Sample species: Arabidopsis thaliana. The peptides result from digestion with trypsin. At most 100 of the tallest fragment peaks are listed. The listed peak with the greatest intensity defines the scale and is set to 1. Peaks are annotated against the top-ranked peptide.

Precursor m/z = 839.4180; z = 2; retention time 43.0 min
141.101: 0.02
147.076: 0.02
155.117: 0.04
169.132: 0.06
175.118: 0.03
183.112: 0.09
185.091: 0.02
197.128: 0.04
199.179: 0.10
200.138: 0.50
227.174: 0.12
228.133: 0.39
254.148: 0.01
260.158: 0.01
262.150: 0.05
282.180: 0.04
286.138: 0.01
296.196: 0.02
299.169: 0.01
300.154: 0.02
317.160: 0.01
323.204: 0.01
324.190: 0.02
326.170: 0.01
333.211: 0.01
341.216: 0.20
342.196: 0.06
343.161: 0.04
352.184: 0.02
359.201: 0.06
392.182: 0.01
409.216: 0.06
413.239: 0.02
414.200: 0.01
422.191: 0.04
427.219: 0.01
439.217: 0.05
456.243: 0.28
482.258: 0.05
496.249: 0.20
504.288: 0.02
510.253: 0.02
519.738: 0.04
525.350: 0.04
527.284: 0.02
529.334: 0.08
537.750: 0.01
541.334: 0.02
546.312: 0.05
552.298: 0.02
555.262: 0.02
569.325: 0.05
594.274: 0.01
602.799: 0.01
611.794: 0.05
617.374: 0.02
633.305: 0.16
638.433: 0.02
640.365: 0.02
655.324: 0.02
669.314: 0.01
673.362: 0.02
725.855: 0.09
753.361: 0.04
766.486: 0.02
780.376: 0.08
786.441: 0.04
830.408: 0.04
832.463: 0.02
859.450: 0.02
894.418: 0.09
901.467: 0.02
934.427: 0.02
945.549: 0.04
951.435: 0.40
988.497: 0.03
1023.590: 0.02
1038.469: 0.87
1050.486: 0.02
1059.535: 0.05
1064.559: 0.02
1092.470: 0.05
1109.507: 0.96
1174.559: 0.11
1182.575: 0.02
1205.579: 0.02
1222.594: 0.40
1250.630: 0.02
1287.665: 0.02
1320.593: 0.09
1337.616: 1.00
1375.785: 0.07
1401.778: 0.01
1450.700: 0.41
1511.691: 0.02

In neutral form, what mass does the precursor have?
It comes to 1676.821 Da, via (m/z − 1.00728) × 2.

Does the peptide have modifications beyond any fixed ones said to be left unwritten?
No.

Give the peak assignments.
175.118 y1; 199.179 int. LL-CO; 200.138 a2; 227.174 int. LL; 228.133 b2; 262.150 y2; 300.154 int. DLA; 323.204 b3-H2O; 324.190 b3-NH3; 341.216 b3; 409.216 y3; 413.239 int. LDLA; 439.217 b4-NH3; 456.243 b4; 496.249 y4; 519.738 y9 2+; 541.334 a5; 552.298 b5-NH3; 555.262 y10 2+; 569.325 b5; 602.799 y11-H2O 2+; 611.794 y11 2+; 633.305 y5; 640.365 b6; 669.314 y12 2+; 725.855 y13 2+; 780.376 y6; 830.408 p-H2O 2+; 894.418 y7; 951.435 y8; 1038.469 y9; 1092.470 y10-NH3; 1109.507 y10; 1182.575 b11; 1222.594 y11; 1320.593 y12-NH3; 1337.616 y12; 1450.700 y13

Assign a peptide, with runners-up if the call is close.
{"NLLDLASGNFHSFSR": "99%"}